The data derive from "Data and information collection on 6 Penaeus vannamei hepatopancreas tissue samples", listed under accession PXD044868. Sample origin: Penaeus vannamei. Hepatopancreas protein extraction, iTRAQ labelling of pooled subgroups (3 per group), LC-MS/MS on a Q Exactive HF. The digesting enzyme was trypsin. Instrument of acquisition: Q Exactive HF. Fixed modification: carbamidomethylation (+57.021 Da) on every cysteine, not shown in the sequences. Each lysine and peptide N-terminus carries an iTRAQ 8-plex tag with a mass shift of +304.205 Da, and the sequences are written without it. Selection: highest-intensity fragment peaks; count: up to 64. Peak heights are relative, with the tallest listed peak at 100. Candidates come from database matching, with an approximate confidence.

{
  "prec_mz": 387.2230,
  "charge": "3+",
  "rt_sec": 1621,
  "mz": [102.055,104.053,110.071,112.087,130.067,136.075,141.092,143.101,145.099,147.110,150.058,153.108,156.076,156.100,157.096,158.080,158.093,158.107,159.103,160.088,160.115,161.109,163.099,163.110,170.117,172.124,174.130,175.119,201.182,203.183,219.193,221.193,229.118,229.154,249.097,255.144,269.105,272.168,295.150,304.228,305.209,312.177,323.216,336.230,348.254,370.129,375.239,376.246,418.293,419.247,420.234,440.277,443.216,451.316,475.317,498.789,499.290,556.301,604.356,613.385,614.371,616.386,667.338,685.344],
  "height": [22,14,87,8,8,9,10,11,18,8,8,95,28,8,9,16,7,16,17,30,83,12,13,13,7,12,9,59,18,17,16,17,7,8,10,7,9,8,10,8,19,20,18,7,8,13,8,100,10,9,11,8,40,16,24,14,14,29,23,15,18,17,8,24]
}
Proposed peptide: AVEIMHR
Certainty: 99%
Mods: only the fixed ones
Elemental formula: C43[13C]7H86N15[15N]O13S
Mass error: -1.2 ppm
Explained intensity: 39%
Backbone bonds with an ion: 6 of 6
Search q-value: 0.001
From protein: Putative heterogeneous nuclear ribonucleoprotein M-like isoform X1 (C7M84_020317, A0A3R7SHU0)
Protein's organism: Penaeus vannamei
Order not fixed by the main ion series: none
Explained peaks: 376.246 (b_1), 110.071 (H immonium), 175.119 (y_1), 443.216 (y_3), 556.301 (y_4), 475.317 (b_2), 685.344 (y_5), 604.356 (b_3), 102.055 (E immonium), 312.177 (y_2), 104.053 (M immonium), 295.150 (y_2-NH3), 667.338 (y_5-H2O), 112.087 (R-NH3 immonium), 348.254 (a_1), 158.093 (y_1-NH3), 229.118 (y_5^3)